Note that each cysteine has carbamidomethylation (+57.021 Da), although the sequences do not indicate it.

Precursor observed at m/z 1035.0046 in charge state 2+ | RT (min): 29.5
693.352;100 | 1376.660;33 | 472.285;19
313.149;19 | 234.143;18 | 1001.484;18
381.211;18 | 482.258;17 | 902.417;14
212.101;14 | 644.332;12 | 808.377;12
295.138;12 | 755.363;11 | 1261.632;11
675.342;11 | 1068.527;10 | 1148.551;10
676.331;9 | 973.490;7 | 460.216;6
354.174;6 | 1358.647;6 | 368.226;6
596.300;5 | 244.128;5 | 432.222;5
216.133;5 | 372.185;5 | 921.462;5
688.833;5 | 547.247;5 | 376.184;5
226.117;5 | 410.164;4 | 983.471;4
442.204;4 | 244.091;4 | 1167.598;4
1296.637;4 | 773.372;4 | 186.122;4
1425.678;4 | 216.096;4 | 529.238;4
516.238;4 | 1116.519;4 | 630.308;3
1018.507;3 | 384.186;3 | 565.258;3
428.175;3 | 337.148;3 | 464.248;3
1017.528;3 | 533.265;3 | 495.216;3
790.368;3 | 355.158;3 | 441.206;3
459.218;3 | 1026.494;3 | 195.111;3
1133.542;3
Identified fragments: y6 693.352; b12 1376.660; internal-PNT 313.149; y2 234.143; b9 1001.484; y3 381.211; y4 482.258; b8 902.417; internal-PN 212.101; b6 644.332; y7 808.377; internal-PNT-H2O 295.138; b7-H2O 755.363; b11 1261.632; y6-H2O 675.342; y9 1068.527; b10 1148.551; y6-NH3 676.331; a9 973.490; internal-PNTF 460.216; b3-H2O 354.174; b12-H2O 1358.647; y5 596.300; b2 244.128; a2 216.133; b3 372.185; y8 921.462; b12(2+) 688.833; internal-PNTFS 547.247; internal-EVF 376.184; b2-H2O 226.117; b9-H2O 983.471; internal-DQ 244.091; y10 1167.598; y11 1296.637; b7 773.372; internal-GK 186.122; y12 1425.678; internal-QS 216.096; b5 516.238; internal-DPNT 428.175; y4-H2O 464.248; y7-H2O 790.368; b3-NH3 355.158; b4-H2O 441.206; b4 459.218; precursor-NH3(2+) 1026.494
Peptide: KDQSGKEEVFLDPNTFSK
Reliability: secure
Mods: none; Chemical formula: C91H141N23O32; Calculated mass: 2068.0113 Da; Precursor error: -8.0 ppm; Cleavages seen: 15 of 17; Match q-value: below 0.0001; Protein: prolyl oligopeptidase (Fjoh_1313, A5FKD2); Organism: Flavobacterium johnsoniae; Observed mass: 2067.995 Da

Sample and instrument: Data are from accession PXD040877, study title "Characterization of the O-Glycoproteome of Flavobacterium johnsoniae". Organism(s): Flavobacterium johnsoniae UW101. Conditions of this sample: strain: UW101; material: soluble fraction; extract: SDS-PAGE gel bands, trypsin digest. Cleavage enzyme: trypsin. Measurements were performed with Orbitrap Fusion Lumos as the instrument.